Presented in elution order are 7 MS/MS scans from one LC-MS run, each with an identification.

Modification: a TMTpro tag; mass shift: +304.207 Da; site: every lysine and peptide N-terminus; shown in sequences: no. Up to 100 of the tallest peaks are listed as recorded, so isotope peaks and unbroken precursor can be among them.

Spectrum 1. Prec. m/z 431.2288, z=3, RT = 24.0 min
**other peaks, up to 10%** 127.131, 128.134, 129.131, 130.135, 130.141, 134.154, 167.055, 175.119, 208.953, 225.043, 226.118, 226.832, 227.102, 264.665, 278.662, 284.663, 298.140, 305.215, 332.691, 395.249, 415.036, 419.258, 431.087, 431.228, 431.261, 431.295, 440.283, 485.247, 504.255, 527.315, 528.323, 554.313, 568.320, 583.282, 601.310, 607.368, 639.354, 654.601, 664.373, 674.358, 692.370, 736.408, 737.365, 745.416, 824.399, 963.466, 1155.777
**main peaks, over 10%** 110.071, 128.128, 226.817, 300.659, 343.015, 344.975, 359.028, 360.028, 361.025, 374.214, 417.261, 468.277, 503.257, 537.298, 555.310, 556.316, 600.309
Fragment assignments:
175.119 → y1 +R
374.214 → y3 +AQ
503.257 → y4 +E
600.309 → y5 +P
300.659 → y5++
737.365 → y6 +H
824.399 → y7 +S
468.277 → b1 +Y
555.310 → b2 +S
692.370 → b3 +H
485.247 → y4-H2O
583.282 → y5-NH3
537.298 → b2-H2O
674.358 → b3-H2O
440.283 → a1
527.315 → a2
664.373 → a3
431.228 → precursor+++
227.102 → int. PE
298.140 → int. PEA
110.071 → immonium H
305.215 → tag ion
127.131 → reporter ion
128.128 → reporter ion
128.134 → reporter ion
129.131 → reporter ion
130.135 → reporter ion
130.141 → reporter ion
134.154 → reporter ion
504.255 → y4 M+1
556.316 → b2 M+1
601.310 → y5 M+1
First choice: YSHPEAQR
Match probability: 99%

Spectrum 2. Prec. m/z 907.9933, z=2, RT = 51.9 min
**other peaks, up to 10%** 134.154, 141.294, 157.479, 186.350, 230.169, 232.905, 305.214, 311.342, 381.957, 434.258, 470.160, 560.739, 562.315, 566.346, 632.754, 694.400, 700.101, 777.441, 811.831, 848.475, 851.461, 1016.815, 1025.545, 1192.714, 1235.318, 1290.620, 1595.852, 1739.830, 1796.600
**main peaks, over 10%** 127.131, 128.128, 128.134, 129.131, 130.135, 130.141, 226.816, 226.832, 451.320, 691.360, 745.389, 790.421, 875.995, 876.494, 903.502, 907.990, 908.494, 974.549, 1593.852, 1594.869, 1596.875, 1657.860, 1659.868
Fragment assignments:
451.320 → y1 +K
566.346 → y2 +D
694.400 → y4 +GA
1025.545 → y7 +LAM(+15.99)
434.258 → b1 +E
562.315 → b2 +Q
691.360 → b3 +E
790.421 → b4 +V
903.502 → b5 +L
974.549 → b6 +A
777.441 → y5-CH4SO
848.475 → y6-CH4SO
875.995 → precursor-CH4SO++
907.990 → precursor++
305.214 → tag ion
127.131 → reporter ion
128.128 → reporter ion
128.134 → reporter ion
129.131 → reporter ion
130.135 → reporter ion
130.141 → reporter ion
134.154 → reporter ion
876.494 → precursor-CH4SO++ M+1
908.494 → precursor++ M+1
First choice: EQEVLAM(+15.99)GADK
Match probability: 99%

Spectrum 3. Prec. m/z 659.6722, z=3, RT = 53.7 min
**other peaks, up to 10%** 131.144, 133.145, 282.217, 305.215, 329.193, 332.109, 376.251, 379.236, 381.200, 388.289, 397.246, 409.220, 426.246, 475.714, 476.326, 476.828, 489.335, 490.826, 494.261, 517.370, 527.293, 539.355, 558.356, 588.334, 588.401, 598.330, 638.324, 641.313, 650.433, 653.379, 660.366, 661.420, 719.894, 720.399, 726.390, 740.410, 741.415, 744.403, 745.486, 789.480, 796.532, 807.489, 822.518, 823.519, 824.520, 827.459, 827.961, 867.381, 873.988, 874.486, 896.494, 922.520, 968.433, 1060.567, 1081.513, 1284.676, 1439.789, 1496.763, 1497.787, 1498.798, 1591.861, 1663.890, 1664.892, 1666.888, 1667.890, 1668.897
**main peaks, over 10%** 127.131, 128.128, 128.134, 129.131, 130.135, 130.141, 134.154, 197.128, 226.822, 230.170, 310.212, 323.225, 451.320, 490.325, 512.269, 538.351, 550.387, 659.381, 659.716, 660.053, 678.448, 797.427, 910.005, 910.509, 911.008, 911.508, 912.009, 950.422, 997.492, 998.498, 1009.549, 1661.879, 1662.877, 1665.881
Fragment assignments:
329.193 → y3 +PGR
426.246 → y4 +P
527.293 → y5 +T
598.330 → y6 +A
726.390 → y7 +Q
797.427 → y8 +A
896.494 → y9 +V
867.381 → b5
968.433 → b6 +T
1081.513 → b7 +I
409.220 → y4-NH3
950.422 → b6-H2O
305.215 → tag ion
127.131 → reporter ion
128.128 → reporter ion
128.134 → reporter ion
129.131 → reporter ion
130.135 → reporter ion
130.141 → reporter ion
131.144 → reporter ion
133.145 → reporter ion
134.154 → reporter ion
First choice: MSDNDTIVAQATPPGR
Match probability: 90%

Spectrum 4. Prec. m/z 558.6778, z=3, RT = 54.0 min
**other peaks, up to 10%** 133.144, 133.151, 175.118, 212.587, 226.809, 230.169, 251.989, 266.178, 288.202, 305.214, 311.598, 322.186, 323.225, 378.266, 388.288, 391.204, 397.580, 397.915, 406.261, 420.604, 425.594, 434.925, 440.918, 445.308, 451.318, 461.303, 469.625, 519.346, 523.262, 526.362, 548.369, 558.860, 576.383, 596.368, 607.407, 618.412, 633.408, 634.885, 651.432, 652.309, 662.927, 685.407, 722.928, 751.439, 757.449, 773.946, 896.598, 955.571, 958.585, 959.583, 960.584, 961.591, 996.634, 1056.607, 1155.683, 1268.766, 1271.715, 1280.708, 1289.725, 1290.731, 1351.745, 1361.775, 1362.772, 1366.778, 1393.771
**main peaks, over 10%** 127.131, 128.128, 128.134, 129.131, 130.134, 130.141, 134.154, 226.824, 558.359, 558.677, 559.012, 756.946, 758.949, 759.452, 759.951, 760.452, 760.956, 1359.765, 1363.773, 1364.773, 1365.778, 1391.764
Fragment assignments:
175.118 → y1 +R
322.186 → y2 +F
523.262 → y4 +NS
955.571 → y5 +K
1056.607 → y6 +T
1155.683 → y7 +V
1268.766 → y8 +L
634.885 → y8++
406.261 → b1 +T
519.346 → b2 +L
618.412 → b3 +V
576.383 → b5++ +TK
633.408 → b6++ +N
391.204 → y3-H2O
378.266 → a1
558.677 → precursor+++
305.214 → tag ion
127.131 → reporter ion
128.128 → reporter ion
128.134 → reporter ion
129.131 → reporter ion
130.134 → reporter ion
130.141 → reporter ion
133.144 → reporter ion
133.151 → reporter ion
134.154 → reporter ion
559.012 → precursor+++ M+1
First choice: TLVTKNSFR
Match probability: 90%

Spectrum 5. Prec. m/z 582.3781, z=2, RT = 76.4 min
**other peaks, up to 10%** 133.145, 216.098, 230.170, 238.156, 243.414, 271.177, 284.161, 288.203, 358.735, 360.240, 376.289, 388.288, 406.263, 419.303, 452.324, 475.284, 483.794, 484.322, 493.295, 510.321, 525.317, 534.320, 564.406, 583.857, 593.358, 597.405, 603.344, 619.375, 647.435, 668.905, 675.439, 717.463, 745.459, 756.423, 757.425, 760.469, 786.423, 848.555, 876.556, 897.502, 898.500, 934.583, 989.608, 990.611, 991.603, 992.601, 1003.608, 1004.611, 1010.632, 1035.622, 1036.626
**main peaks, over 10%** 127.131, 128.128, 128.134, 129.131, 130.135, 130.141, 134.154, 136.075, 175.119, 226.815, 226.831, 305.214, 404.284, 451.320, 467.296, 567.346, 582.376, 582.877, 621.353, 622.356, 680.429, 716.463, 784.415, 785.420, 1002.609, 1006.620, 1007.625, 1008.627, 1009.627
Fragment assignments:
175.119 → y1 +R
288.203 → y2 +I
484.322 → y4 +PV
597.405 → y5 +L
760.469 → y6 +Y
404.284 → b1 +V
567.346 → b2 +Y
680.429 → b3 +L
876.556 → b5 +PV
271.177 → y2-NH3
467.296 → y4-NH3
376.289 → a1
848.555 → a5
582.376 → precursor++
136.075 → immonium Y
305.214 → tag ion
127.131 → reporter ion
128.128 → reporter ion
128.134 → reporter ion
129.131 → reporter ion
130.135 → reporter ion
130.141 → reporter ion
133.145 → reporter ion
134.154 → reporter ion
582.877 → precursor++ M+1
First choice: VYLPVIR
Match probability: 95%

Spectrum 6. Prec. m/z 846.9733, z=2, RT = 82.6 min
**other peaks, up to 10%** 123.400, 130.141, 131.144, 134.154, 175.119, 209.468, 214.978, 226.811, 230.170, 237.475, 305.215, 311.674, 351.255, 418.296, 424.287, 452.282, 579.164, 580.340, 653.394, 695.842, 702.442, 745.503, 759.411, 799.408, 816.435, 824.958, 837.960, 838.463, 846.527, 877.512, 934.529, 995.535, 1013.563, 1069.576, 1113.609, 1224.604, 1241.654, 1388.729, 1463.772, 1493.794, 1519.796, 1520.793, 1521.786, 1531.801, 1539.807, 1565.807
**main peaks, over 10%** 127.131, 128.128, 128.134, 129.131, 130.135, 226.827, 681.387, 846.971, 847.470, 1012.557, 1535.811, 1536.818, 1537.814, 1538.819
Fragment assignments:
175.119 → y1 +R
759.411 → y6
816.435 → y7 +G
1012.557 → y9 +PV
1113.609 → y10 +T
1241.654 → y11 +Q
452.282 → b1 +F
580.340 → b2 +Q
681.387 → b3 +T
877.512 → b5 +PV
934.529 → b6 +G
799.408 → y7-NH3
995.535 → y9-NH3
424.287 → a1
653.394 → a3
837.960 → precursor-H2O++
846.971 → precursor++
305.215 → tag ion
127.131 → reporter ion
128.128 → reporter ion
128.134 → reporter ion
129.131 → reporter ion
130.135 → reporter ion
130.141 → reporter ion
131.144 → reporter ion
134.154 → reporter ion
838.463 → precursor-H2O++ M+1
847.470 → precursor++ M+1
1013.563 → y9 M+1
First choice: FQTPVGPWSLTR
Match probability: 99%

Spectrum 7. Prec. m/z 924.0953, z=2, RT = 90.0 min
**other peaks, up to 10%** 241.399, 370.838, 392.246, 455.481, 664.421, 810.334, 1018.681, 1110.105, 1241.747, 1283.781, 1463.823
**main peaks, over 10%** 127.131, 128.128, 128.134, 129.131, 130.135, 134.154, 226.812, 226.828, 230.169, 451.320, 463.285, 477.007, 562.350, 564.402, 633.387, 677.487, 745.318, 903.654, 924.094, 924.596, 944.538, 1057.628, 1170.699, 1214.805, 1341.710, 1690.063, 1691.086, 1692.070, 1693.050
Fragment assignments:
451.320 → y1 +K
564.402 → y2 +L
677.487 → y3 +L
903.654 → y5 +LI
1018.681 → y6 +D
1214.805 → y8 +PV
392.246 → b1 +S
463.285 → b2 +A
562.350 → b3 +V
633.387 → b4 +A
944.538 → b7 +PVD
1057.628 → b8 +L
1170.699 → b9 +I
1283.781 → b10 +L
924.094 → precursor++
127.131 → reporter ion
128.128 → reporter ion
128.134 → reporter ion
129.131 → reporter ion
130.135 → reporter ion
134.154 → reporter ion
924.596 → precursor++ M+1
First choice: SAVAPVDLILLK
Match probability: 99%

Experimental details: Protein cleavage by trypsin. The measurements were made on Orbitrap Fusion Lumos.